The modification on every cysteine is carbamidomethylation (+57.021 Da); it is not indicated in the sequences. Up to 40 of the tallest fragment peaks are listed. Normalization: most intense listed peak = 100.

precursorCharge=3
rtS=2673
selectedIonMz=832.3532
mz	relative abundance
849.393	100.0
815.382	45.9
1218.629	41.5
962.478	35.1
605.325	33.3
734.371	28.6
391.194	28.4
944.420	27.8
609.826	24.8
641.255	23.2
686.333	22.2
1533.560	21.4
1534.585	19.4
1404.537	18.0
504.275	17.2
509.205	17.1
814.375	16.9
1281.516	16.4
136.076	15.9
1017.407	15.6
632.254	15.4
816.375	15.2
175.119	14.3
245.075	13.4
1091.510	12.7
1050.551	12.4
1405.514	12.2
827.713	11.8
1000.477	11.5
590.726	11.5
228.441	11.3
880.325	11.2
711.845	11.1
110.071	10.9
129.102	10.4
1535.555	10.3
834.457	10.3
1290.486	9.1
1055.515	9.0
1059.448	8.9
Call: KAEEDLEEDDDDELDETLSER
Assignment confidence: very strong, 99%
Other candidates: none
Calculated mass: 2494.0355 Da; Mass error: +0.9 ppm; Matched intensity: 56%; Bond coverage: 12 of 20; Protein match: Mitochondrial import receptor subunit TOM22 homolog (Tomm22, Q75Q41); Protein positions: 27-47; Measured neutral mass: 2494.038 Da; Cleavage: one end was not made by the enzyme
Ion assignments: 849.393 = y7+, 815.382 = b7+, 962.478 = y8+, 605.325 = y5+, 734.371 = y6+, 391.194 = y3+, 944.420 = b8+, 686.333 = b6+, 1533.560 = b13+, 1534.585 = y13-NH3+, 1404.537 = b12+, 504.275 = y4+, 175.119 = y1+, 245.075 = int. ED, 1091.510 = y9+, 1059.448 = b9+

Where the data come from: Biological source: Rattus norvegicus. Experimental condition: material: decellularized polycaprolactone fiber reinforced biotube. Digest: trypsin. MS2 spectra: HCD, acquired on Orbitrap Fusion.